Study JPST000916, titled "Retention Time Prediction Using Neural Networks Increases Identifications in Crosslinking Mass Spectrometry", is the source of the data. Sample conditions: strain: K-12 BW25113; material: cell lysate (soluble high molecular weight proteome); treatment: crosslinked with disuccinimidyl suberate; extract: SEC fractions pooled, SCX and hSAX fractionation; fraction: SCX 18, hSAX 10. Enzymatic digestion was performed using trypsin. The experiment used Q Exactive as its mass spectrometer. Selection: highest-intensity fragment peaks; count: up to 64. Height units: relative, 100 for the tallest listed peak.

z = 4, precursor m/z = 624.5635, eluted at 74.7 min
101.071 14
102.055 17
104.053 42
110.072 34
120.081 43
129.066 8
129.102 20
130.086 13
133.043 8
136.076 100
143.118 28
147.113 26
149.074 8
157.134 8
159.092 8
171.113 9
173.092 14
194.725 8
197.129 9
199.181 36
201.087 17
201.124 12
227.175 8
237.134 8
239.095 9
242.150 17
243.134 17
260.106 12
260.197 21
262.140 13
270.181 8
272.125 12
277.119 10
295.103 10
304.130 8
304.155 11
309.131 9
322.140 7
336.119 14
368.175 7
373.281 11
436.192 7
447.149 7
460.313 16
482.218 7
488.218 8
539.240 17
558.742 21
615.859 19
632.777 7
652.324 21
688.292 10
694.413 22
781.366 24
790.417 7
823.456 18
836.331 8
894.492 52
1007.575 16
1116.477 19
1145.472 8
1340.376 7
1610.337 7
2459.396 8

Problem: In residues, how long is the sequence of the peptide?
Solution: Number of residues: 22.

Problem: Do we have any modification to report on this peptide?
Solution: No, none to report.

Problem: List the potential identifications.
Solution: MVHNGIEYGDMQLIAEAYSLLK (confidence 99%)

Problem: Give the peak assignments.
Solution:
immonium Q 101.071
immonium E 102.055
immonium M 104.053
immonium H 110.072
y1-H2O+ 129.102
y1-NH3+ 130.086
immonium Y 136.076
int(GI-CO) 143.118
y1+ 147.113
int(GI) 171.113
int(AE-CO) 173.092
int(LI-CO) 199.181
int(AE) 201.087
int(SL) 201.124
int(LI) 227.175
int(VH) 237.134
int(QL) 242.150
int(IE) 243.134
int(MQ) 260.106
y2+ 260.197
int(AEA) 272.125
int(AYS-H2O) 304.130
int(HNG) 309.131
int(AYS) 322.140
int(YGD) 336.119
b3+ 368.175
y3+ 373.281
y4+ 460.313
b4+ 482.218
int(DMQL) 488.218
b5+ 539.240
b10++ 558.742
y11-H2O++ 615.859
b6+ 652.324
b12++ 688.292
y6+ 694.413
b7+ 781.366
y7+ 823.456
y8+ 894.492
y9+ 1007.575
b10+ 1116.477

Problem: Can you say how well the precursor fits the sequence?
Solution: Theoretical m/z = 624.5632, thus error = +0.5 ppm.

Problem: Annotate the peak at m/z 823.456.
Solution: m/z 823.456 is y7+: the last 7 residues (EAYSLLK), charge 1+.

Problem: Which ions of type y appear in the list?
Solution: y1, y2, y3, y4, y6, y7, y8 and y9.

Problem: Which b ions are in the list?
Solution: b3, b4, b5, b6, b7, b10 and b12.